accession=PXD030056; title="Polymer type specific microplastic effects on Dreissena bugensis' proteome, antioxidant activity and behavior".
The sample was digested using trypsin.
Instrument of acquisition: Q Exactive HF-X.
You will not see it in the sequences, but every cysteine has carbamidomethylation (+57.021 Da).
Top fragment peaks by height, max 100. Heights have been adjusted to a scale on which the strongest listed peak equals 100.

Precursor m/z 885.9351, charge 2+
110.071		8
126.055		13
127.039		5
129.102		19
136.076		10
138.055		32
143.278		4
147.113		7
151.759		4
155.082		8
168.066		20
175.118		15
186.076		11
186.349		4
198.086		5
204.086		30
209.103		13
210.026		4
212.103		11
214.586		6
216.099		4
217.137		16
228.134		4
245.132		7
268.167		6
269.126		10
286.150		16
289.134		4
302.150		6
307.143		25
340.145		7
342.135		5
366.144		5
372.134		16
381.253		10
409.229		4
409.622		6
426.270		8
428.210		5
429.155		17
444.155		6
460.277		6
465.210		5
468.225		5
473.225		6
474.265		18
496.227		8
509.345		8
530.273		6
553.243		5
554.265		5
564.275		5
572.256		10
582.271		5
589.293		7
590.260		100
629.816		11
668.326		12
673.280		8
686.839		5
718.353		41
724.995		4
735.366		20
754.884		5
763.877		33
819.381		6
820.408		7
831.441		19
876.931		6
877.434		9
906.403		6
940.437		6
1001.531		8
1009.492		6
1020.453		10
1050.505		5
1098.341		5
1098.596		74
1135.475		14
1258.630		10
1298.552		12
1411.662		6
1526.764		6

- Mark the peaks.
  147.11 y_1 | 307.14 y_2 | 590.26 y_5 | 718.35 y_6 | 831.44 y_7 | 1098.60 y_10 | 1258.63 y_11 | 629.82 y_11(2+) | 686.84 y_12(2+) | 735.37 y_13(2+) | 763.88 y_14(2+) | 245.13 b_2 | 302.15 b_3 | 673.28 b_6 | 940.44 b_9 | 129.10 y_1-H2O | 289.13 y_2-H2O | 572.26 y_5-H2O | 496.23 b_5-NH3 | 217.14 a_2 | 876.93 precursor-H2O(2+) | 877.43 precursor-NH3(2+) | 155.08 int(GP) | 212.10 int(PN) | 268.17 int(LGP) | 269.13 int(GPN) | 372.13 int(PNC) | 381.25 int(PGII) | 429.16 int(GPNC) | 444.16 int(PGEC) | 509.35 int(PGIIK)

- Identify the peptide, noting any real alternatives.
  MLGPNCPGIIKPGECK
Estimated confidence: very strong

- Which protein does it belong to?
  Succinate--CoA ligase [ADP/GDP-forming] subunit alpha, mitochondrial (DPMN_165369, A0A9D4IWB7, Dreissena polymorpha), residues 146 to 161.

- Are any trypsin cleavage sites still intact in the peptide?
  Missed sites: 0.

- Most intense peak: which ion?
  The ion at m/z 590.260 is y_5, corresponding to the last 5 residues (PGECK), charge 1+.

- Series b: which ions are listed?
  b2, b3, b6 and b9.